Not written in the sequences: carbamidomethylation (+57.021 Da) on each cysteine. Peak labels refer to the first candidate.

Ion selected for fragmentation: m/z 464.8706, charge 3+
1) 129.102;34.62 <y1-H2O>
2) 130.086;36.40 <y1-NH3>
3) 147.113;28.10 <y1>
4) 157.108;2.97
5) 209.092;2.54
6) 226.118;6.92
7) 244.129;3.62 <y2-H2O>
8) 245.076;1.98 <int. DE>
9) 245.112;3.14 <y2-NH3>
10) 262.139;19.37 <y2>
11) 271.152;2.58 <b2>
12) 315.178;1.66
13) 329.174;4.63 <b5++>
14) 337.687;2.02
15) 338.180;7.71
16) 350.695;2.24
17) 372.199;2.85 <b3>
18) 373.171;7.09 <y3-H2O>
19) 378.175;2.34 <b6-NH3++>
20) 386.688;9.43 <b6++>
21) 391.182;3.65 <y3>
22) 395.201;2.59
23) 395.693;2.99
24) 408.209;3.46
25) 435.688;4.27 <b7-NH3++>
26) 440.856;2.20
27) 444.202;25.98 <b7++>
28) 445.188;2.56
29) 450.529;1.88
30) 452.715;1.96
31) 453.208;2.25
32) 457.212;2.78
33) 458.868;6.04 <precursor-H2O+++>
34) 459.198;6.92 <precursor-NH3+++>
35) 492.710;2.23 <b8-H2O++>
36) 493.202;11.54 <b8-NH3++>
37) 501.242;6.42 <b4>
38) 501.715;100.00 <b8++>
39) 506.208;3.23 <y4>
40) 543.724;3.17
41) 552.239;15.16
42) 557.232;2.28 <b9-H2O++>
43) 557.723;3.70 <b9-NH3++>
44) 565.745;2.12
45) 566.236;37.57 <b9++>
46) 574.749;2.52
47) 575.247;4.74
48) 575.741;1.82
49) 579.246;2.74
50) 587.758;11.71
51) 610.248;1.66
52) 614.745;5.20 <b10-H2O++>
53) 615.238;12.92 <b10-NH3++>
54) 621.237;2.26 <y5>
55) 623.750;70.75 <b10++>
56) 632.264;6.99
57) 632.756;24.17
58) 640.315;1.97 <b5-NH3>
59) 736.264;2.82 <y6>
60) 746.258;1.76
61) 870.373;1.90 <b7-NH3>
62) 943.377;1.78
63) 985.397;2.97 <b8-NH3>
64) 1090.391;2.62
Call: RNTERDDDEDK
Estimated confidence: very high, 99%
Next best: none
PTMs: none; Formula: C52H85N19O26; Precursor error: -1.0 ppm; Intensity explained: 78%; Protein: Eukaryotic translation initiation factor 3 subunit C (LOC113503061, A0A7E5WK01); Species: Trichoplusia ni; Observed mass: 1391.590 Da; Order taken from the database: R1-N2

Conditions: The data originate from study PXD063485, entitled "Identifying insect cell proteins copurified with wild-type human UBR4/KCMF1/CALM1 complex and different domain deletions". This one is from Trichoplusia ni. Sample conditions: strain: High Five cells; material: purified recombinant human UBR4/KCMF1/CALM1 complex with copurified insect proteins; extract: HisTrap affinity and size-exclusion purification. For digestion, trypsin was used. MS/MS on Orbitrap Exploris 480, fragmentation by HCD.